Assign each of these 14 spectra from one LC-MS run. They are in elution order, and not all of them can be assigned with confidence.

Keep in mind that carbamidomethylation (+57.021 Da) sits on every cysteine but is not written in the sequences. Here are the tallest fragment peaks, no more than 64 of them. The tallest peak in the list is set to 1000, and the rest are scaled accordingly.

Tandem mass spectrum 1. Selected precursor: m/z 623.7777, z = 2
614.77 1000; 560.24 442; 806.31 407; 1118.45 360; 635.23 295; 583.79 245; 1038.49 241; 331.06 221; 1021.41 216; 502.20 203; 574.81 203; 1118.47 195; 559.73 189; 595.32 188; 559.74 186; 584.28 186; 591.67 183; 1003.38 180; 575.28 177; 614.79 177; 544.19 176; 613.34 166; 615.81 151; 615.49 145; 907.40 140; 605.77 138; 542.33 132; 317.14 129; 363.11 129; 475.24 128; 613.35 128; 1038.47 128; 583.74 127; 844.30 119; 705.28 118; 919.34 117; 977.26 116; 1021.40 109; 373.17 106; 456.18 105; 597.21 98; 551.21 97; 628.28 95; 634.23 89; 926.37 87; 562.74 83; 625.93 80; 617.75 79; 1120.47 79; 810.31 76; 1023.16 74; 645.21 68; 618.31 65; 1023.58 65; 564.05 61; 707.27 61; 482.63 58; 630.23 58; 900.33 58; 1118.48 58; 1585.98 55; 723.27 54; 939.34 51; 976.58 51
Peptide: KPSQTASY(ph)ER (fairly high)
Calculated monoisotopic mass: 1245.5391 Da; Precursor mass error: +1.4 ppm; Bond coverage: 4 of 9; Protein match: RelA-associated inhibitor (PPP1R13L, Q8WUF5)
Marked peaks:
int. SQT	317.14
y8-H2O++	502.20
y9-NH3++	551.21
y9++	559.73
b6-H2O+	595.32
b6+	613.34
precursor-H2O++	614.77
y4+	634.23
y6+	806.31
b8-NH3+	926.37
y8-H2O+	1003.38
y8+	1021.40
y9+	1118.45

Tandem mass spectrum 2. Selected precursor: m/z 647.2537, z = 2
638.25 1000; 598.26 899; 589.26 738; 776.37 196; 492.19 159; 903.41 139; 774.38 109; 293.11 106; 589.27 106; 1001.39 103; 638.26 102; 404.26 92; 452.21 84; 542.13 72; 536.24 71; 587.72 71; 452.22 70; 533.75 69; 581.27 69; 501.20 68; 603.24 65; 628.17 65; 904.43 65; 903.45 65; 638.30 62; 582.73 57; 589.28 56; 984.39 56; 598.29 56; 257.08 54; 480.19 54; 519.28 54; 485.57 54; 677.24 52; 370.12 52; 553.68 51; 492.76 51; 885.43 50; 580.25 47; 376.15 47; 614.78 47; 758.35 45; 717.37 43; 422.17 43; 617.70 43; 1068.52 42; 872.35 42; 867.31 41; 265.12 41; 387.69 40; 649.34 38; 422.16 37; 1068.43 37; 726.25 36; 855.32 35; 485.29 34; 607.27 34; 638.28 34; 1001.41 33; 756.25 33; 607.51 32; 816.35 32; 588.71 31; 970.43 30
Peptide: EYEGS(ph)EDTRK (high)
Calculated monoisotopic mass: 1292.4922 Da; Precursor mass error: +0.5 ppm; Bond coverage: 5 of 9; Protein match: Angiomotin (AMOT, Q4VCS5)
Marked peaks:
a2+	265.12
b2+	293.11
y7-H3PO4++	387.69
y3+	404.26
b3+	422.16
y8-H3PO4++	452.21
y8-H2O++	492.19
y8++	501.20
y4+	519.28
y9-H3PO4++	533.75
y9++	582.73
precursor-H3PO4++	598.26
b5-H2O+	628.17
precursor-H2O++	638.25
b6-H3PO4+	677.24
y7-H3PO4+	774.38
y7-NH3+	855.32
y7+	872.35
y8-H3PO4+	903.41
y8+	1001.39

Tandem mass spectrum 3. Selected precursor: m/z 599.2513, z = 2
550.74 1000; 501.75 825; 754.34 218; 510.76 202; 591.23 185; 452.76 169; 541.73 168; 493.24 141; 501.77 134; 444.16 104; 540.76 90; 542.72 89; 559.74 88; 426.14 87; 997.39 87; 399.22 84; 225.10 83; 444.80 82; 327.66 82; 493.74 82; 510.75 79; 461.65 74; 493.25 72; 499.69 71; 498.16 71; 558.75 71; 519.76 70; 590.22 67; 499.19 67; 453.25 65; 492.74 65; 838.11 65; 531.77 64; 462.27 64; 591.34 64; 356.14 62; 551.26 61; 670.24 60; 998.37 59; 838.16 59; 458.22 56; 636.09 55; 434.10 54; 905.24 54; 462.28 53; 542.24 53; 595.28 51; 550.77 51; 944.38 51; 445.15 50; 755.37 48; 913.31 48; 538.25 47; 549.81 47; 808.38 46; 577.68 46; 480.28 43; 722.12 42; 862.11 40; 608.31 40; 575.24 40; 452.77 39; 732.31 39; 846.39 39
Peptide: TVY(ph)PEEHSR (fairly high)
Calculated monoisotopic mass: 1196.4863 Da; Precursor mass error: +1.4 ppm; Bond coverage: 3 of 8; Protein match: Arginine/serine-rich protein 1 (RSRP1, Q9BUV0)
Marked peaks:
b3-H2O+	426.14
b3+	444.16
y7++	499.19
y7++ 13C	499.69
b5+	670.24
y6+	754.34
y7+	997.39

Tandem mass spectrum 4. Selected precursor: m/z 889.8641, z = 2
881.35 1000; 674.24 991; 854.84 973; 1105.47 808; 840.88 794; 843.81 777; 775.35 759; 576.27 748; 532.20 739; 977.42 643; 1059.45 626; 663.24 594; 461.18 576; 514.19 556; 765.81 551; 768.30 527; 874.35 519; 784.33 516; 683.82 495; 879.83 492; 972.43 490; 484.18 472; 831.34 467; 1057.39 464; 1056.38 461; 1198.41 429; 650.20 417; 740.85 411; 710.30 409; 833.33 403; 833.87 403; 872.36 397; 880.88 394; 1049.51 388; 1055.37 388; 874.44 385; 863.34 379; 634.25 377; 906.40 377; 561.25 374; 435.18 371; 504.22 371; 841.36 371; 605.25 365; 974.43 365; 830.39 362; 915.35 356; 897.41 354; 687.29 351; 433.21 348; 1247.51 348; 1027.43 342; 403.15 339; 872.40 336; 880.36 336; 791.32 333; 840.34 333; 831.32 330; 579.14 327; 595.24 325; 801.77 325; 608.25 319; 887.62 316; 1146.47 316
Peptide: SNNSETSSVAQSGSES(ph)K (low) / SNNSETSSVAQSGS(ph)ESK (low) / SNNSETSSVAQS(ph)GSESK (very low)
Marked peaks, taking the likeliest candidate:
b4+	403.15
b5-H2O+	514.19
b5+	532.20
y6-H3PO4+	576.27
y6+	674.24
y8-H3PO4+	775.35
precursor-H3PO4++	840.88
y9-H3PO4+	874.44
precursor-NH3++	881.35
b10+	977.42
b11+	1105.47
y11+	1146.47
y12+	1247.51

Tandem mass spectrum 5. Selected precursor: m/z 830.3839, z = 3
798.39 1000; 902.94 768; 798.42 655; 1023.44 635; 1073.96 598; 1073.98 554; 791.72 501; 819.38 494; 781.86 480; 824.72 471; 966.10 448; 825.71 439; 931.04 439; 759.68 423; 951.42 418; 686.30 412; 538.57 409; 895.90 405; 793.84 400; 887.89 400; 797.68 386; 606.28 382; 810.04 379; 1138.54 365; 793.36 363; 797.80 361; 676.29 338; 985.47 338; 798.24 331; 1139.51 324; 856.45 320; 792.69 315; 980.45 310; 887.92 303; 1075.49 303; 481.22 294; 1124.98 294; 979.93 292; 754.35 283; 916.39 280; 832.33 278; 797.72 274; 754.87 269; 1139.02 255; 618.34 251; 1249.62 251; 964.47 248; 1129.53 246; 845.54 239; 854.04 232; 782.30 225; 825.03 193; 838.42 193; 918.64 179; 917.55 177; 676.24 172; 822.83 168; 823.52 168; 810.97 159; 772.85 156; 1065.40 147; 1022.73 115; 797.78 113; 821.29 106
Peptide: LTQTSGQSTHTHKEPAS(ph)GDEGIK (medium)
Marked peaks:
y22+++	792.69
precursor-H3PO4+++	797.72
y17++	951.42
y18++	979.93
y19++	1023.44
y10-NH3+	1065.40
y12-H3PO4+	1249.62

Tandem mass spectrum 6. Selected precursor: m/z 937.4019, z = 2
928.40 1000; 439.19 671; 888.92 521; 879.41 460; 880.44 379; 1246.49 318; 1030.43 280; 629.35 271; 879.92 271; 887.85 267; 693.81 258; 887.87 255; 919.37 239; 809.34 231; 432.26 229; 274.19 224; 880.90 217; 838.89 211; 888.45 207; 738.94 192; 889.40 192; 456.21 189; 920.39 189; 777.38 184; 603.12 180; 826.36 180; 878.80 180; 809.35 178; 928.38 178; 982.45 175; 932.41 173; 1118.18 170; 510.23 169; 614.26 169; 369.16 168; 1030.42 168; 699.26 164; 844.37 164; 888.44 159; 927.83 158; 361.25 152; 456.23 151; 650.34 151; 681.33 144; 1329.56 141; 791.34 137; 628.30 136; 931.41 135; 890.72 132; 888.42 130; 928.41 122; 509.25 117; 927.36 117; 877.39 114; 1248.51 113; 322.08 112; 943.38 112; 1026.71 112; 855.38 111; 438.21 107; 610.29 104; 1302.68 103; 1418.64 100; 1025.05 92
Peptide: QQQAATSESSQS(ph)EASVR (low) / QQQAATSESS(ph)QSEASVR (very low) / QQQAATSESSQSEAS(ph)VR (very low)
Protein match: E3 ubiquitin-protein ligase HUWE1 (HUWE1, Q7Z6Z7)
Marked peaks, taking the likeliest candidate:
y2+	274.19
y4+	432.26
b4-H2O+	438.21
b4-NH3+	439.19
b4+	456.21
b5-H2O+	509.25
b5-NH3+	510.23
b6-H2O+	610.29
b6+	628.30
y15++	809.34
b8-H2O+	826.36
b8+	844.37
precursor-H3PO4++	888.42
precursor-H2O++	928.40
b9+	931.41
y8+	943.38
y9+	1030.42
y11+	1246.49

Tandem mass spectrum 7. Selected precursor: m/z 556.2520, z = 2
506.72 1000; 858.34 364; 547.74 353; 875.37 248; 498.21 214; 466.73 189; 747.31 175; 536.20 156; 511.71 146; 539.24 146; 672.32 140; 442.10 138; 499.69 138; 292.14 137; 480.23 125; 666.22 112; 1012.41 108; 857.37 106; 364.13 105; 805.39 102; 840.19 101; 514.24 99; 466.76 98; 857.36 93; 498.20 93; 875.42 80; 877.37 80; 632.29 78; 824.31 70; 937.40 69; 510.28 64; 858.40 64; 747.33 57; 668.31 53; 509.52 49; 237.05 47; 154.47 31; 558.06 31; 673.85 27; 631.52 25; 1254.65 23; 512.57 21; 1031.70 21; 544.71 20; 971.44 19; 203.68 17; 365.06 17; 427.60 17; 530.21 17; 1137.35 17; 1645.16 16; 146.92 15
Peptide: VHQDTY(ph)IR (high)
Calculated monoisotopic mass: 1110.4859 Da; Precursor mass error: +3.2 ppm; Bond coverage: 6 of 7; Protein match: Engulfment and cell motility protein 2 (ELMO2, Q96JJ3)
Marked peaks:
b4+	480.23
y7-NH3++	498.20
y7++	506.72
precursor-NH3++	547.74
y4+	632.29
y5+	747.31
b6+	824.31
y6-H2O+	857.36
y6-NH3+	858.34
y6+	875.37
b7+	937.40
y7+	1012.41

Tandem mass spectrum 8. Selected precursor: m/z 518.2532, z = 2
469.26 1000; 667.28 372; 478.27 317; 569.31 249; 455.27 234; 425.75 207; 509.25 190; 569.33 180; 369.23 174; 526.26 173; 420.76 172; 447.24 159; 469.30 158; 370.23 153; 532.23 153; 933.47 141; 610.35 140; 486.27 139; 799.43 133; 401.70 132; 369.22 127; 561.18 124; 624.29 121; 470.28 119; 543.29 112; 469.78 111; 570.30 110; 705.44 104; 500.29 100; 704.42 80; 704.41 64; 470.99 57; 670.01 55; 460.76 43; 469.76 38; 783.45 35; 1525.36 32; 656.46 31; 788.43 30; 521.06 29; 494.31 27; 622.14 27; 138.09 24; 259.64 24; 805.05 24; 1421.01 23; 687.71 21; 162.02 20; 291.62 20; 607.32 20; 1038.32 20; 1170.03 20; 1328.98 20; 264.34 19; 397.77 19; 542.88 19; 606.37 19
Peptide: DT(ph)LRTPPR (low) / DTLRT(ph)PPR (low)
Protein match: Serine/arginine repetitive matrix protein 2 (SRRM2, Q9UQ35)
Marked peaks, taking the likeliest candidate:
y3+	369.23
y6++	370.23
precursor-H3PO4++	469.26
y4+	470.28
precursor-H2O++	509.25
b5-H3PO4+	569.31
b5+	667.28

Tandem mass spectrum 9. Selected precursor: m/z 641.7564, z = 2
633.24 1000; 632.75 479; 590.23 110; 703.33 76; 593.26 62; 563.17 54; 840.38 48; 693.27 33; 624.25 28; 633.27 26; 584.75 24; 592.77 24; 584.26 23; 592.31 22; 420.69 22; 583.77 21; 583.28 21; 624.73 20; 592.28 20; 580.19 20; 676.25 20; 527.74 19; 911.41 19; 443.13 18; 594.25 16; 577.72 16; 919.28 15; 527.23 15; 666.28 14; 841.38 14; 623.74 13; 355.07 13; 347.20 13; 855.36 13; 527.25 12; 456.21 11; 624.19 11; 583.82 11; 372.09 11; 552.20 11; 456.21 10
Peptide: QY(ph)AHIY(ph)ATR (high)
Calculated monoisotopic mass: 1281.4945 Da; Precursor mass error: +3.0 ppm; Bond coverage: 6 of 8; Protein match: DNA polymerase delta subunit 2 (POLD2, P49005)
Marked peaks:
y3+	347.20
b2-NH3+	355.07
b2+	372.09
y6++	420.69
b3+	443.13
y7++	456.21
a4+	552.20
b4-NH3+	563.17
y8++	577.72
b4+	580.19
y4+	590.23
precursor-H3PO4++	592.77
precursor-H2O++	632.75
precursor-NH3++	633.24
b5-NH3+	676.25
b5+	693.27
y5+	703.33
y6+	840.38
y7+	911.41
b6-NH3+	919.28

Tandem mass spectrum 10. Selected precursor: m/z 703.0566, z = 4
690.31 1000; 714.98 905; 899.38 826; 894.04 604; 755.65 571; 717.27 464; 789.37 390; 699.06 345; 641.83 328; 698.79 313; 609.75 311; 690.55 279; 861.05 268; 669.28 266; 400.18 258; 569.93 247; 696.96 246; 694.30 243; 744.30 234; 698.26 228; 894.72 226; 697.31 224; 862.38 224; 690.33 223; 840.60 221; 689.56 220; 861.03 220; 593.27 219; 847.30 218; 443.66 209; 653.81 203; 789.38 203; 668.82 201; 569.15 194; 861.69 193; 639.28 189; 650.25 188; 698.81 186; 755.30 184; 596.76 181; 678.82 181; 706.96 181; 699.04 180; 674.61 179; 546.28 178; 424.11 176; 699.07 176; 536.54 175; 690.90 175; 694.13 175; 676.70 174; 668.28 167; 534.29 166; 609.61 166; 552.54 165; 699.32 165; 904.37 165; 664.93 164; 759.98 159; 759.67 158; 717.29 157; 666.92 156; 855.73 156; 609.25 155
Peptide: LDGQTPHDERQDSINAY(ph)NEPNSTK (medium) / LDGQTPHDERQDS(ph)INAYNEPNSTK (very low) / LDGQT(ph)PHDERQDSINAYNEPNSTK (very low)
Protein match: SWI/SNF-related matrix-associated actin-dependent regulator of chromatin subfamily A member 5 (SMARCA5, O60264)
Marked peaks, taking the likeliest candidate:
y5+	546.28
b16+++	593.27
y10++	609.25
b11++	639.28
precursor-NH3++++	698.79
precursor-NH3++++ 13C	699.04
b19+++	755.30
y7+	789.38
y22+++	861.03
y23+++	899.38

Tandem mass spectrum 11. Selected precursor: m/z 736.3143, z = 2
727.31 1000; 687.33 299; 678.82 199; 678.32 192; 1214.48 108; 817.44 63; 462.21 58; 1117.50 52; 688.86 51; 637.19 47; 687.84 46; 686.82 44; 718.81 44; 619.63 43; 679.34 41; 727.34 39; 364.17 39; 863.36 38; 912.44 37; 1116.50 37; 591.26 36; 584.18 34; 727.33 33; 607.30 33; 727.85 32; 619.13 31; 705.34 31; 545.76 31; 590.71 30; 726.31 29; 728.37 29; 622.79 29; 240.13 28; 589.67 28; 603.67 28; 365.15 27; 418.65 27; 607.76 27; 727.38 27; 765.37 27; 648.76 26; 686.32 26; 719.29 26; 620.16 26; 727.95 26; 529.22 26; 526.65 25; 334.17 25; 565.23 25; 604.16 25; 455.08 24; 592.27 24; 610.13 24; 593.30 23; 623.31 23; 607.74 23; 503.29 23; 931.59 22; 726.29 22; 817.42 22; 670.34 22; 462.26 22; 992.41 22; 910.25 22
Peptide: EKS(ph)DDILEEGEK (fairly high)
Calculated monoisotopic mass: 1470.6127 Da; Precursor mass error: +0.9 ppm; Bond coverage: 4 of 11; Protein match: tRNA (guanine(27)-N(2))-dimethyltransferase (TRMT1L, Q7Z2T5)
Marked peaks:
b2-H2O+	240.13
y4+	462.21
y5+	591.26
y10++	607.74
y11-H3PO4++	622.79
b5-H2O+	637.19
y6-H2O+	686.32
precursor-H3PO4++	687.33
precursor-H2O++	727.31
y7+	817.42
b7-H2O+	863.36
b8-H3PO4+	912.44
b8-H2O+	992.41
y10-H3PO4+	1116.50
y10+	1214.48

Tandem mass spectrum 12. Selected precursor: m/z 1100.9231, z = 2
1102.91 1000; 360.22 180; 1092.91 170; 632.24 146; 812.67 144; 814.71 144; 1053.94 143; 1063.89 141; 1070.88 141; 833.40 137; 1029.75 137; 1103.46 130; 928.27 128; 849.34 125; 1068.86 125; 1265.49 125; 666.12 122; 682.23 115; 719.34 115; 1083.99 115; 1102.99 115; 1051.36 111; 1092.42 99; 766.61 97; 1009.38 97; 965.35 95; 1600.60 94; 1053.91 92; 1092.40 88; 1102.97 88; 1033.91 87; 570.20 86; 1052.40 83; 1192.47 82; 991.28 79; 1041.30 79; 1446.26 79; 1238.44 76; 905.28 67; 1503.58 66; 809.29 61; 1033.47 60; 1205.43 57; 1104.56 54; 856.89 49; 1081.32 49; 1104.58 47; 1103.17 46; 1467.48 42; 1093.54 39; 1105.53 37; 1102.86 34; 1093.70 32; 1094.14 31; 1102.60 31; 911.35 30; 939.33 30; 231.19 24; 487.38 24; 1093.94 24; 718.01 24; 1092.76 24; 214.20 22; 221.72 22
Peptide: NCDYQQEADNSCIY(ph)VNK (low) / NCDYQQEADNS(ph)CIYVNK (very low)
Protein match: DNA-directed RNA polymerase II subunit RPB9 (POLR2I, P36954)
Marked peaks, taking the likeliest candidate:
y3+	360.22
b6+	809.29
b8+	1009.38
precursor-NH3++	1092.40
precursor-NH3++ 13C	1092.91
y9+	1192.47
b10+	1238.44
b12-H2O+	1467.48
y12-NH3+	1503.58

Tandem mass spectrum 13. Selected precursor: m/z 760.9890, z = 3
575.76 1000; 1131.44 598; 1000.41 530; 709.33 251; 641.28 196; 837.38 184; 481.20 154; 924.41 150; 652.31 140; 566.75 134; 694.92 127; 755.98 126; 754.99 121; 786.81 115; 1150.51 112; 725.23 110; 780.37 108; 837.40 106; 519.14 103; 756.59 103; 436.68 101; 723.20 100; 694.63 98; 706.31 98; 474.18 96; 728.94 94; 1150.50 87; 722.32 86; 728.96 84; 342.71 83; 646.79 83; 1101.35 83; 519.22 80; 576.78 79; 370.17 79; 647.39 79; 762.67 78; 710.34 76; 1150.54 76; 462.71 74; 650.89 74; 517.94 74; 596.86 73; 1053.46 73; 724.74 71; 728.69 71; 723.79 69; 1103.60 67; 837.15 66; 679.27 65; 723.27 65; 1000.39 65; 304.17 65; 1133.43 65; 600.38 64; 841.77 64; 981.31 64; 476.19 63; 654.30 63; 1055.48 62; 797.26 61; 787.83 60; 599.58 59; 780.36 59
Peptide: KIY(ph)QEEEMPESGAGSEFNR (fairly high)
Calculated monoisotopic mass: 2279.9406 Da; Precursor mass error: +2.0 ppm; Bond coverage: 9 of 18; Protein match: General transcription factor IIF subunit 1 (GTF2F1, P35269)
Marked peaks:
y9++	462.71
y11-H2O++	566.75
y11++	575.76
y16+++	599.58
y12++	641.28
y5+	652.31
b10++	679.27
y6+	709.33
precursor-H2O+++	754.99
y7+	780.37
b13++	786.81
y8+	837.38
y9+	924.41
b7+	1000.41
y10+	1053.46
b8+	1131.44
y11+	1150.51

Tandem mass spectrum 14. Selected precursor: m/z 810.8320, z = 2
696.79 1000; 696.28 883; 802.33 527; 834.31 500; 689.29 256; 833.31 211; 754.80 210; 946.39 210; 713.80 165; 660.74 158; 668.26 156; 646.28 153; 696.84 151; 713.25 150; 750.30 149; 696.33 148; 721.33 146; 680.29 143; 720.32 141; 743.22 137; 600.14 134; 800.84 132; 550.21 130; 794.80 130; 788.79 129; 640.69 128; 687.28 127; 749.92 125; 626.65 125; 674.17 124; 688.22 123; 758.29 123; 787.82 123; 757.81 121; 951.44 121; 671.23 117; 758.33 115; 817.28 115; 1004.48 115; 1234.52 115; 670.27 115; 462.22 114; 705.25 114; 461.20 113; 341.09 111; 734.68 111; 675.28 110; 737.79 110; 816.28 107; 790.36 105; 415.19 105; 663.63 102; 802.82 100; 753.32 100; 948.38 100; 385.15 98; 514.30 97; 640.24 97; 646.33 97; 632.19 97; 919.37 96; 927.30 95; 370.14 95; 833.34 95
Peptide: NESGTWIQY(ph)GEEK (fairly high)
Calculated monoisotopic mass: 1619.6505 Da; Precursor mass error: -0.6 ppm; Bond coverage: 5 of 12; Protein match: Zinc finger CCCH-type antiviral protein 1 (ZC3HAV1, Q7Z2W4)
Marked peaks:
b4-H2O+	370.14
y4+	462.22
b6+	675.28
y11-H2O++	680.29
y5-NH3+	688.22
y11++	689.29
y5+	705.25
precursor-NH3++	802.33
y6-NH3+	816.28
y6+	833.31
y7+	946.39

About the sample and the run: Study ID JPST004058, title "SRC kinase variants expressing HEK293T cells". This one is from Homo sapiens. HEK293T cells expressing GFP-fused SRC kinase domain variants were compared with GFP-only control cells. Phosphopeptides were enriched and analysed by phosphoproteomics to study the effects of the variants. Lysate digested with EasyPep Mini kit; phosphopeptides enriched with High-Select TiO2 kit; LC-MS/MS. Sample conditions: strain: HEK293T; material: cell lysate; extract: TiO2 phosphopeptide enrichment. Peptides were generated by digestion with trypsin.